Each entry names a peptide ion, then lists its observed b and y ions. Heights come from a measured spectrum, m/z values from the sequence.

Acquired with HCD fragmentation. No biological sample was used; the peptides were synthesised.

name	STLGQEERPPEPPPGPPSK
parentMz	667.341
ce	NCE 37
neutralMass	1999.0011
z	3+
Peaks
147.1128 ; intensité 0.161 y_1
189.0870 ; intensité 0.623 b_2
234.1448 ; intensité 0.054 y_2
331.1976 ; intensité 0.219 y_3
340.1923 ; intensité 0.179 y_7++
388.7187 ; intensité 0.251 y_8++
428.2504 ; intensité 0.944 y_4
485.2718 ; intensité 0.145 y_5
550.2928 ; intensité 0.137 y_11++
582.3246 ; intensité 0.669 y_6
628.3433 ; intensité 0.136 y_12++
679.3774 ; intensité 0.744 y_7
692.8646 ; intensité 0.259 y_13++
757.3859 ; intensité 0.302 y_14++
776.4301 ; intensité 1.000 y_8
821.4152 ; intensité 0.160 y_15++
835.4127 ; intensité 0.087 b_16++
849.9259 ; intensité 0.874 y_16++
905.4727 ; intensité 0.111 y_9
906.4680 ; intensité 0.267 y_17++
1002.5255 ; intensité 0.057 y_10
1099.5782 ; intensité 0.215 y_11
1224.5854 ; intensité 0.080 b_11
1384.7219 ; intensité 0.074 y_13
$$$$

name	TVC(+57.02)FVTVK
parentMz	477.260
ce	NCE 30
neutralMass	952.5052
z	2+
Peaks
147.1128 ; intensité 0.139 y_1
201.1234 ; intensité 0.405 b_2
246.1812 ; intensité 0.042 y_2
347.2289 ; intensité 0.126 y_3
361.1540 ; intensité 0.039 b_3
377.2018 ; intensité 0.148 y_6++
426.7360 ; intensité 0.070 y_7++
446.2973 ; intensité 0.068 y_4
508.2224 ; intensité 0.069 b_4
593.3657 ; intensité 0.189 y_5
607.2908 ; intensité 0.026 b_5
753.3964 ; intensité 1.000 y_6
852.4648 ; intensité 0.041 y_7
$$$$

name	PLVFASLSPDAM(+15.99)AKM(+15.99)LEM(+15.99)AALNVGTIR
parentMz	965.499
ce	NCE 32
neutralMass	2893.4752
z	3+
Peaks
175.1190 ; intensité 0.209 y_1
211.1441 ; intensité 1.000 b_2
288.2030 ; intensité 0.057 y_2
310.2125 ; intensité 0.578 b_3
446.2722 ; intensité 0.072 y_4
457.2809 ; intensité 0.126 b_4
528.3181 ; intensité 0.090 b_5
545.3406 ; intensité 0.043 y_5
615.3501 ; intensité 0.101 b_6
659.3835 ; intensité 0.097 y_6
772.4676 ; intensité 0.115 y_7
815.4662 ; intensité 0.038 b_8
843.5047 ; intensité 0.083 y_8
914.5418 ; intensité 0.106 y_9
934.4756 ; intensité 0.101 y_17++
1040.5154 ; intensité 0.086 y_19++
1061.5771 ; intensité 0.081 y_10
1084.0314 ; intensité 0.076 y_20++
1184.0895 ; intensité 0.067 y_22++
1190.6198 ; intensité 0.084 y_11
1303.7039 ; intensité 0.070 y_12
$$$$

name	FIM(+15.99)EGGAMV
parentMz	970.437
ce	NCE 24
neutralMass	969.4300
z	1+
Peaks
408.1952 ; intensité 0.170 b_3
537.2377 ; intensité 0.161 b_4
563.2494 ; intensité 0.150 y_6
594.2592 ; intensité 0.128 b_5
651.2807 ; intensité 0.119 b_6
710.2848 ; intensité 0.196 y_7
722.3178 ; intensité 1.000 b_7
853.3583 ; intensité 0.980 b_8
$$$$

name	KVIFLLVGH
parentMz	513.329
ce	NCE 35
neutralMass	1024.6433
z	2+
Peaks
156.0768 ; intensité 1.000 y_1
213.0982 ; intensité 0.314 y_2
228.1707 ; intensité 0.062 b_2
312.1666 ; intensité 0.159 y_3
341.2547 ; intensité 0.048 b_3
425.2507 ; intensité 0.095 y_4
488.3231 ; intensité 0.026 b_4
538.3348 ; intensité 0.081 y_5
601.4072 ; intensité 0.023 b_5
685.4032 ; intensité 0.112 y_6
714.4913 ; intensité 0.020 b_6
798.4872 ; intensité 0.139 y_7
813.5597 ; intensité 0.011 b_7
870.5811 ; intensité 0.013 b_8
897.5557 ; intensité 0.044 y_8
$$$$

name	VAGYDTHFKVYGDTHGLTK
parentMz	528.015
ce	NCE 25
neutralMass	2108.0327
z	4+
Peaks
147.1128 ; intensité 0.019 y_1
171.1128 ; intensité 0.173 b_2
228.1343 ; intensité 0.019 b_3
248.1605 ; intensité 0.019 y_2
278.1661 ; intensité 0.006 y_5++
328.6899 ; intensité 0.064 y_6++
364.1891 ; intensité 0.003 y_10+++
372.6692 ; intensité 0.004 b_7++
391.1976 ; intensité 0.004 b_4
414.7141 ; intensité 0.008 y_8++
418.2660 ; intensité 0.023 y_4
496.2458 ; intensité 0.041 y_9++
501.5965 ; intensité 0.008 y_13+++
506.2245 ; intensité 0.004 b_5
510.2509 ; intensité 0.017 b_9++
535.2791 ; intensité 0.038 y_14+++
545.7800 ; intensité 0.018 y_10++
555.3250 ; intensité 0.012 y_5
564.5986 ; intensité 0.004 b_15+++
573.6214 ; intensité 0.077 y_15+++
583.6058 ; intensité 0.003 b_16+++
609.8275 ; intensité 0.016 y_11++
627.9758 ; intensité 0.072 y_16+++
641.3168 ; intensité 0.070 b_11++
646.9830 ; intensité 1.000 y_17+++
654.9830 ; intensité 0.003 b_18+++
656.3726 ; intensité 0.018 y_6
669.8275 ; intensité 0.004 b_12++
670.6620 ; intensité 0.662 y_18+++
683.3617 ; intensité 0.035 y_12++
727.3409 ; intensité 0.023 b_13++
744.3311 ; intensité 0.004 b_7
751.8912 ; intensité 0.030 y_13++
771.3995 ; intensité 0.011 y_7
802.4150 ; intensité 0.028 y_14++
828.4210 ; intensité 0.036 y_8
846.3943 ; intensité 0.013 b_15++
859.9285 ; intensité 0.048 y_15++
941.4601 ; intensité 0.008 y_16++
969.9709 ; intensité 0.007 y_17++
991.4843 ; intensité 0.030 y_9
1019.4945 ; intensité 0.006 b_9
1090.5527 ; intensité 0.008 y_10
1118.5629 ; intensité 0.003 b_10
$$$$

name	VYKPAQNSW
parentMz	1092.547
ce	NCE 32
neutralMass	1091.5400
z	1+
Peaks
488.2867 ; intensité 0.048 b_4
534.2307 ; intensité 0.084 y_4
559.3239 ; intensité 0.053 b_5
687.3824 ; intensité 0.112 b_6
702.3206 ; intensité 1.000 y_6
801.4254 ; intensité 0.065 b_7
830.4155 ; intensité 0.252 y_7
993.4789 ; intensité 0.045 y_8
$$$$

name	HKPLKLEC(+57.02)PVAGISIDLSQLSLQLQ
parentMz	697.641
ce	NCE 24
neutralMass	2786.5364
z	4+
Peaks
147.0764 ; intensité 0.872 y_1
260.1605 ; intensité 0.687 y_2
266.1612 ; intensité 0.104 b_2
388.2191 ; intensité 0.201 y_3
425.2410 ; intensité 0.058 b_11+++
501.3031 ; intensité 0.106 y_4
503.7787 ; intensité 0.034 b_8++
510.9536 ; intensité 0.106 b_14+++
552.3051 ; intensité 0.024 b_9++
586.9905 ; intensité 0.431 b_16+++
588.3351 ; intensité 0.266 y_5
601.8394 ; intensité 0.108 b_10++
624.6852 ; intensité 0.210 b_17+++
637.3579 ; intensité 0.175 b_11++
653.6959 ; intensité 0.213 b_18+++
665.8687 ; intensité 0.187 b_12++
696.3821 ; intensité 0.128 b_19+++
701.4192 ; intensité 0.243 y_6
722.4106 ; intensité 0.550 b_13++
734.0768 ; intensité 0.326 b_20+++
763.0875 ; intensité 0.183 b_21+++
765.9267 ; intensité 0.274 b_14++
800.7822 ; intensité 0.028 b_22+++
822.4687 ; intensité 0.150 b_15++
829.4778 ; intensité 0.120 y_7
843.4683 ; intensité 0.198 b_23+++
879.9822 ; intensité 1.000 b_16++
881.1630 ; intensité 0.226 b_24+++
916.5098 ; intensité 0.165 y_8
936.5242 ; intensité 0.301 b_17++
980.0402 ; intensité 0.164 b_18++
1029.5939 ; intensité 0.045 y_9
1044.0696 ; intensité 0.264 b_19++
1100.6116 ; intensité 0.138 b_20++
1144.1276 ; intensité 0.075 b_21++
1144.6208 ; intensité 0.076 y_10
1200.6696 ; intensité 0.034 b_22++
1202.6714 ; intensité 0.020 b_10
1264.6989 ; intensité 0.079 b_23++
$$$$

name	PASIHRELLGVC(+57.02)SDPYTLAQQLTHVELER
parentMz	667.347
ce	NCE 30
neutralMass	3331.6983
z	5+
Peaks
169.0972 ; intensité 0.111 b_2
175.1190 ; intensité 0.102 y_1
256.1292 ; intensité 0.035 b_3
304.1616 ; intensité 0.014 y_2
369.2133 ; intensité 0.016 b_4
391.7114 ; intensité 0.047 y_6++
396.2116 ; intensité 0.040 b_7++
417.2456 ; intensité 0.040 y_3
442.2352 ; intensité 0.035 y_7++
445.2397 ; intensité 0.037 b_12+++
452.7536 ; intensité 0.063 b_8++
498.7773 ; intensité 0.039 y_8++
506.2722 ; intensité 0.016 b_5
509.2956 ; intensité 0.078 b_9++
512.5927 ; intensité 0.089 b_14+++
537.8063 ; intensité 0.281 b_10++
544.9436 ; intensité 0.025 b_15+++
546.2882 ; intensité 0.113 y_4
562.8066 ; intensité 0.051 y_9++
587.3406 ; intensité 0.280 b_11++
599.2980 ; intensité 0.018 b_16+++
599.9880 ; intensité 0.169 y_15+++
626.8359 ; intensité 0.105 y_10++
632.9806 ; intensité 0.042 b_17+++
645.3566 ; intensité 0.121 y_5
662.3544 ; intensité 0.417 y_11++
667.3559 ; intensité 1.000 b_12++
710.8719 ; intensité 0.035 b_13++
718.8964 ; intensité 0.223 y_12++
768.3854 ; intensité 0.660 b_14++
769.4203 ; intensité 0.501 y_13++
782.4155 ; intensité 0.099 y_6
816.9117 ; intensité 0.085 b_15++
817.4214 ; intensité 0.083 b_22+++
850.9520 ; intensité 0.095 y_14++
883.4632 ; intensité 0.131 y_7
898.4434 ; intensité 0.052 b_16++
899.4783 ; intensité 0.164 y_15++
904.4999 ; intensité 0.033 b_8
996.5472 ; intensité 0.084 y_8
1017.5840 ; intensité 0.041 b_9
1074.6055 ; intensité 0.039 b_10
1124.6058 ; intensité 0.065 y_9
1173.6738 ; intensité 0.033 b_11
1252.6644 ; intensité 0.037 y_10
$$$$

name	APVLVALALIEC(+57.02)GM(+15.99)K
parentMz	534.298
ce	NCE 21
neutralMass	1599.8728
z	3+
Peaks
147.1128 ; intensité 0.075 y_1
377.1671 ; intensité 0.300 y_6++
433.7092 ; intensité 0.296 y_7++
511.2003 ; intensité 0.221 y_4
551.3552 ; intensité 0.176 b_6
640.2429 ; intensité 1.000 y_5
664.4392 ; intensité 0.362 b_7
735.4763 ; intensité 0.813 b_8
753.3270 ; intensité 0.744 y_6
848.5604 ; intensité 0.350 b_9
866.4110 ; intensité 0.198 y_7
$$$$

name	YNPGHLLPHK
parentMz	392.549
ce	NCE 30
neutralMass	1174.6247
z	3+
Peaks
147.1128 ; intensité 0.365 y_1
191.1159 ; intensité 0.016 y_3++
278.1135 ; intensité 0.332 b_2
284.1717 ; intensité 0.304 y_2
372.7294 ; intensité 0.445 y_6++
381.2245 ; intensité 0.993 y_3
401.2401 ; intensité 0.311 y_7++
449.7665 ; intensité 1.000 y_8++
494.3085 ; intensité 0.269 y_4
506.7880 ; intensité 0.077 y_9++
569.2466 ; intensité 0.019 b_5
607.3926 ; intensité 0.275 y_5
744.4515 ; intensité 0.125 y_6
801.4730 ; intensité 0.188 y_7
$$$$

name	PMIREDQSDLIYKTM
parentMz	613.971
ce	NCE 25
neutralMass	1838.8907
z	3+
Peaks
150.0583 ; intensité 0.113 y_1
229.1005 ; intensité 0.096 b_2
251.1060 ; intensité 0.302 y_2
314.1678 ; intensité 0.020 b_5++
328.1778 ; intensité 0.073 y_5++
371.6812 ; intensité 0.169 b_6++
379.2010 ; intensité 0.160 y_3
384.7198 ; intensité 0.045 y_6++
435.7105 ; intensité 0.200 b_7++
479.2266 ; intensité 0.142 b_8++
498.2857 ; intensité 0.022 b_4
536.7401 ; intensité 1.000 b_9++
542.2643 ; intensité 0.435 y_4
593.2820 ; intensité 0.609 b_10++
627.3283 ; intensité 0.040 b_5
649.8241 ; intensité 0.176 b_11++
655.3484 ; intensité 0.289 y_5
731.3558 ; intensité 0.082 b_12++
742.3552 ; intensité 0.054 b_6
749.8640 ; intensité 0.030 y_12++
768.4324 ; intensité 0.113 y_6
795.4033 ; intensité 0.063 b_13++
806.4060 ; intensité 0.245 y_13++
845.9271 ; intensité 0.092 b_14++
870.4138 ; intensité 0.081 b_7
871.9262 ; intensité 0.181 y_14++
883.4594 ; intensité 0.108 y_7
957.4459 ; intensité 0.027 b_8
970.4914 ; intensité 0.057 y_8
1072.4728 ; intensité 0.172 b_9
1098.5499 ; intensité 0.024 y_9
1185.5569 ; intensité 0.132 b_10
1298.6409 ; intensité 0.080 b_11
$$$$